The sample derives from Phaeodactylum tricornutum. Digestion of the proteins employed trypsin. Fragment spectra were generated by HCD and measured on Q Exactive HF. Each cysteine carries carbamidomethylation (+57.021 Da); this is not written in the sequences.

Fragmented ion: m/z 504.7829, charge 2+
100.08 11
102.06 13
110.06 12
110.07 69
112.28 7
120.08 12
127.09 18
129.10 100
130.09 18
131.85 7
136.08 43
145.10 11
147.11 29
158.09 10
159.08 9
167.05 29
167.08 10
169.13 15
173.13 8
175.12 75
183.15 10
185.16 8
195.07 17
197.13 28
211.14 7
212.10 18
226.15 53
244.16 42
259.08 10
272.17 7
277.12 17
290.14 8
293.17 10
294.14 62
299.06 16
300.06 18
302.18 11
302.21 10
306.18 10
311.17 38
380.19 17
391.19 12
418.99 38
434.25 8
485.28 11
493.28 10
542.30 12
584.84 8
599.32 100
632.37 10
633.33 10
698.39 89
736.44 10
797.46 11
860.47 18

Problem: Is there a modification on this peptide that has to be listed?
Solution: No, none.

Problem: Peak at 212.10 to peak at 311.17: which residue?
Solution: The spacing comes out at 99.07. That corresponds to valine (V), residue mass 99.07.

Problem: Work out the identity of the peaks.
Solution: 175.12 is y1+ +R | 485.28 is y5+ | 542.30 is y6+ +G | 599.32 is y7+ +G | 698.39 is y8+ +V | 797.46 is y9+ +V | 212.10 is b2+ +NP | 311.17 is b3+ +V | 158.09 is y1-NH3+ | 195.07 is b2-NH3+ | 294.14 is b3-NH3+

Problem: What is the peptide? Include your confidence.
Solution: {"NPVVGGGGPVR": "99%"}

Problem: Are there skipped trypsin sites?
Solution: Missed cleavages: none.

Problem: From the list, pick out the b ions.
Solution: b2 and b3.

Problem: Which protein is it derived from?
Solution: Uncharacterized protein (PTTT1_LOCUS40625, A0A8J9TAF8), residues 401 to 411.

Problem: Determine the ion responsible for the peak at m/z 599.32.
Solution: The signal at m/z 599.32 corresponds to y7+, namely the last 7 residues (GGGGPVR), charge 1+.